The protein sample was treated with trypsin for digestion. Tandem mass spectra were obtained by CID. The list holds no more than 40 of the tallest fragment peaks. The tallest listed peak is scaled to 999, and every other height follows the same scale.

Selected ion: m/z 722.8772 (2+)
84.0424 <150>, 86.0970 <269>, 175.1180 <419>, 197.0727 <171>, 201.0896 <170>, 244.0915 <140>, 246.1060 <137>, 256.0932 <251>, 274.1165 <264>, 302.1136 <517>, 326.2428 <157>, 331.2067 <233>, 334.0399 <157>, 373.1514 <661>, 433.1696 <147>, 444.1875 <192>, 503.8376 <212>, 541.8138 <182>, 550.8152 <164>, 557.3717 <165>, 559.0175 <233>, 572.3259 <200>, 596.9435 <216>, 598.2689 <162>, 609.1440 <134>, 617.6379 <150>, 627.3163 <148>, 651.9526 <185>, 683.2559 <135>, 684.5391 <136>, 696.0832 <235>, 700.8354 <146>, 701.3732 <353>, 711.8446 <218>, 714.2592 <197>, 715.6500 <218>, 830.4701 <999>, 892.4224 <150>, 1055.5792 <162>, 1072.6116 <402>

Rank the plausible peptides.
DWAAK(carb)GTDLLGVR, probability 0.90

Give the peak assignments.
mz,ion
86.0970,immonium L/I
175.1180,y1
274.1165,a2
302.1136,b2
331.2067,y3
373.1514,b3
444.1875,b4
557.3717,y5
572.3259,y11++
598.2689,b5-NH3
627.3163,b12-NH3++
830.4701,y8
1055.5792,y10-NH3
1072.6116,y10

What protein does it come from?
Aconitate hydratase (acnA, I3R1X8), residues 811 to 823.